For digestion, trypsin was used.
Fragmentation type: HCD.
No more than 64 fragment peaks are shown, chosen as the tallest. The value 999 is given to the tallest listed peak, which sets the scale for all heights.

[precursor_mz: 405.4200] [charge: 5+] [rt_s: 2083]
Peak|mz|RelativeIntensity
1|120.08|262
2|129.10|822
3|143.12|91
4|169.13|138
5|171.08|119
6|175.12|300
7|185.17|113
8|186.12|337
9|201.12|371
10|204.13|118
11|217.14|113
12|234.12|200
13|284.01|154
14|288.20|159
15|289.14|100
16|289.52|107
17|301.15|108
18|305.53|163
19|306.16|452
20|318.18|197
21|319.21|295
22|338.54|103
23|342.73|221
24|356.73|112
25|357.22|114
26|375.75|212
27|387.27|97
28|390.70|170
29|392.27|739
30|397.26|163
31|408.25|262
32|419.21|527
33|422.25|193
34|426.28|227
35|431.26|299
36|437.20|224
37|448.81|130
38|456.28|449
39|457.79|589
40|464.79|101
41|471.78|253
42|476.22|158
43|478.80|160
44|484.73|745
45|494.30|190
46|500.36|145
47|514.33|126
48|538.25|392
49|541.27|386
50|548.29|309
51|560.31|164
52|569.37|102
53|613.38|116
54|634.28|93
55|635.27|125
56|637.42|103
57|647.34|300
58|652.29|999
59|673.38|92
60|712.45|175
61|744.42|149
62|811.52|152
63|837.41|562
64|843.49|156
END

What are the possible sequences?
MSLRGKAVVLMGKNTMMR (prob. 90%)

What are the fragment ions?
175.12 is y1, 289.14 is y2-NH3, 306.16 is y2, 390.70 is y6++, 419.21 is y7++, 422.25 is b8++, 437.20 is y3, 471.78 is b9++, 476.22 is y8-NH3++, 484.73 is y8++, 538.25 is y4, 541.27 is y9++, 634.28 is y5-H2O, 635.27 is y5-NH3, 652.29 is y5, 673.38 is b6, 744.42 is b7, 837.41 is y7, 843.49 is b8

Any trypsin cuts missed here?
The missed-cleavage count is 3, with no cut after R4, K6 and K13.